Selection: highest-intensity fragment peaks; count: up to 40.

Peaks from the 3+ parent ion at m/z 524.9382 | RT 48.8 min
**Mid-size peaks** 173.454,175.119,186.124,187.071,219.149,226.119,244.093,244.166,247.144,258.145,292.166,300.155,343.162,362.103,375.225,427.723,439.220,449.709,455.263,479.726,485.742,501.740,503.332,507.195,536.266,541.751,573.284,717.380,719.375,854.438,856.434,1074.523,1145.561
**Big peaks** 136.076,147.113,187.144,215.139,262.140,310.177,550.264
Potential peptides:
#1 KGELAGYHNEVLDK, probability 99%
Modified residues: none
Theoretical neutral mass: 1571.7944 Da
Mass error: -1.0 ppm
Matched intensity: 51%
Cleavages seen: 10 of 13
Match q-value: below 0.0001
From protein: ABC transporter, substrate-binding protein, family 5 (HMPREF0397_0770, D5RC35)
Residues: 429-442
Species: Fusobacterium nucleatum
Peak identities: 147.113 -> y1+, 136.076 -> immonium Y, 262.140 -> y2+, 550.264 -> b10++, 717.380 -> y6+, 485.742 -> b9++, 375.225 -> y3+, 719.375 -> b7+, 187.071 -> int(GE), 854.438 -> y7+, 541.751 -> b10-NH3++, 244.093 -> int(NE), 343.162 -> int(NEV), 427.723 -> y7++, 186.124 -> b2+, 573.284 -> y10++, 300.155 -> int(GEL), 1145.561 -> y10+, 1074.523 -> y9+, 856.434 -> b8+

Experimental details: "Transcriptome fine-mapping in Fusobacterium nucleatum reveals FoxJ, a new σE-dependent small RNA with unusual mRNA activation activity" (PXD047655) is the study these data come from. Taxon: Fusobacterium nucleatum subsp. nucleatum ATCC 23726. Experimental condition: strain: ATCC 23726; material: cells; genome: NZ_CP028109.1. Cleavage enzyme: trypsin. Acquisition details: instrument Orbitrap Fusion, fragmentation HCD.